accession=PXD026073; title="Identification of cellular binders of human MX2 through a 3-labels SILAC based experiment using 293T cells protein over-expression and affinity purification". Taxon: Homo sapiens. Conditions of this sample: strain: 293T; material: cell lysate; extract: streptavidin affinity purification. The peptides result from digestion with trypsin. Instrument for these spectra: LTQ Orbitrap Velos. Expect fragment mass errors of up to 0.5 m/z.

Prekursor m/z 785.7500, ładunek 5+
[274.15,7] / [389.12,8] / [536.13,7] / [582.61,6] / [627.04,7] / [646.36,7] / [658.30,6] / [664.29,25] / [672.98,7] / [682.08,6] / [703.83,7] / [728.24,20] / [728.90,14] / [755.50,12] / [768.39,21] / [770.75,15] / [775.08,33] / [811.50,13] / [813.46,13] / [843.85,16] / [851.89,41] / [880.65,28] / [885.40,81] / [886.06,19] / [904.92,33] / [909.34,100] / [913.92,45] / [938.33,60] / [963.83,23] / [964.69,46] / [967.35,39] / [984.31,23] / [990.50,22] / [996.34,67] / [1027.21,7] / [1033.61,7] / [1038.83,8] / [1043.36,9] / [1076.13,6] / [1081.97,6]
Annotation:
274.15 → b2
389.12 → b3
536.13 → b4
646.36 → b6-H2O
664.29 → b6
755.50 → y18+++
811.50 → b7
813.46 → y20+++
851.89 → y21+++
885.40 → y22+++
904.92 → b17++
909.34 → y23+++
938.33 → y24+++
967.35 → y25+++
996.34 → y26+++
1038.83 → y27+++
First choice: SWDFGAFQSSSATDSSM[Oxidation]EEIFQHLMAYHQEASKR
Certainty: tentative
Other possibilities: SWDFGAFQSSSATDSSMEEIFQHLM[Oxidation]AYHQEASKR - speculative
The fragments leave the site open.
From protein: Interferon-induced GTP-binding protein Mx1 (MX1, P20591)
Organism: Homo sapiens